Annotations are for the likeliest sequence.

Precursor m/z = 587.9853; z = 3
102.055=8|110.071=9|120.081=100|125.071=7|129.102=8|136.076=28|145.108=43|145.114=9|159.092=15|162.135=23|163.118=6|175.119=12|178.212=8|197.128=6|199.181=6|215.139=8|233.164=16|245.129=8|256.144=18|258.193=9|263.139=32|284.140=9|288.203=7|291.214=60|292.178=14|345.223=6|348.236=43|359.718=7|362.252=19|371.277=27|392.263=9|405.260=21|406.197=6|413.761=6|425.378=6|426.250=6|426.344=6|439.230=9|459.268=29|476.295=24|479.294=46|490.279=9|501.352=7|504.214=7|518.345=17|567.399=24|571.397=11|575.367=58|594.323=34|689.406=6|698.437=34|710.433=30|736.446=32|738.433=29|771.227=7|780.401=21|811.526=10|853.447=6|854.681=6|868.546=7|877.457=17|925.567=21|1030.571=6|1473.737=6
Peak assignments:
y1 +K[+144.1021]	291.214
y2 +T	392.263
y3 +S	479.294
y4 +D	594.323
y5 +W	780.401
y6 +P	877.457
y6++	439.230
b1 +[+144.1021]-F	292.178
b2 +L	405.260
b3 +L	518.345
b4 +G	575.367
b5 +Y	738.433
a5	710.433
int. FP	245.129
int. PW-CO	256.144
int. PW	284.140
immonium F	120.081
immonium Y	136.076
immonium W	159.092
cleaved tag	145.108
Candidate peptides:
#1 [+144.1021]-FLLGYFPWDSTK[+144.1021] | 0.99
Modified residues: an iTRAQ 4-plex tag on the N-terminus and an iTRAQ 4-plex tag on K12
Monoisotopic mass: 1760.9381 Da
Precursor error: -2.3 ppm
Share of listed intensity explained: 51%
Bond coverage: 11 of 11
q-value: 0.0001
Protein's organism: Mus musculus

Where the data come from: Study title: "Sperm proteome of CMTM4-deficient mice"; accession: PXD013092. organism=Mus musculus. Recorded for this sample: material: sperm; itraq mix: Cmtm4 knockout and wild type. Cleavage enzyme: trypsin. Instrument for these spectra: Q Exactive.